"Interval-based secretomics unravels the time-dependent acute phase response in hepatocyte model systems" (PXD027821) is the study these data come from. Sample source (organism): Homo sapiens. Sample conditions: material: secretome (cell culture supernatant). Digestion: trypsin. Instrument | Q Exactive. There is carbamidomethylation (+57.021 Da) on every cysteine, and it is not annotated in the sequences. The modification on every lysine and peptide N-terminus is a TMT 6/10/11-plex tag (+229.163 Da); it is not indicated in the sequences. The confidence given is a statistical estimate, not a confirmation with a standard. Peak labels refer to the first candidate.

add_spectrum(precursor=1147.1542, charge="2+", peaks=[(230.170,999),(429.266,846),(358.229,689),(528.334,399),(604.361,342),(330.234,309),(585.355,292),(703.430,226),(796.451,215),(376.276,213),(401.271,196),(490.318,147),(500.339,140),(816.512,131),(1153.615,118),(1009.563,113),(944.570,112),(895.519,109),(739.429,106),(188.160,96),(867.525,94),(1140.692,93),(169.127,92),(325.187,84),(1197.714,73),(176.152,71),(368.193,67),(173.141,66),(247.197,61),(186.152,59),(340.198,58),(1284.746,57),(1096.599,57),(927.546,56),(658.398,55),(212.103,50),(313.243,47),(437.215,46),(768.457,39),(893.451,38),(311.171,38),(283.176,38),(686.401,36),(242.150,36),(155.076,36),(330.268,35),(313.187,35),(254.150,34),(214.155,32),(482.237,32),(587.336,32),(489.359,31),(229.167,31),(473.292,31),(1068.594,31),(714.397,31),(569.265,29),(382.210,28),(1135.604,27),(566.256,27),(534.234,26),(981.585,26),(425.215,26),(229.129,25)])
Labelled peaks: 376.276 is y1 +K | 490.318 is y2 +N | 604.361 is y3 +N | 703.430 is y4 +V | 816.512 is y5 +I | 944.570 is y6 +Q | 1140.692 is y8 +PV | 1197.714 is y9 +G | 1284.746 is y10 +S | 358.229 is b1 +Q | 429.266 is b2 +A | 528.334 is b3 +V | 585.355 is b4 +G | 739.429 is b6 +PG | 796.451 is b7 +G | 895.519 is b8 +V | 1009.563 is b9 +N | 1096.599 is b10 +S | 1153.615 is b11 +G | 473.292 is y2-NH3 | 587.336 is y3-NH3 | 686.401 is y4-NH3 | 927.546 is y6-NH3 | 1135.604 is b11-H2O | 330.234 is a1 | 401.271 is a2 | 500.339 is a3 | 768.457 is a7 | 867.525 is a8 | 1068.594 is a10 | 212.103 is int GPG | 214.155 is int QI-CO | 242.150 is int QI | 254.150 is int VGP | 311.171 is int VGPG | 325.187 is int PVQ | 382.210 is int GPVQ | 425.215 is int PGGVN | 230.170 is cleaved tag
Match: QAVGPGGVNSGPVQIVNNK (prob. 0.99)
Mods: only the fixed ones
Molecular formula: C94[13C]8H171N27[15N]2O30
Calculated mass: 2292.2956 Da
Mass error: -0.8 ppm
Protein's organism: Homo sapiens
Measured neutral mass: 2292.294 Da
Order not shown by the fragments: P5-G6, P12-V13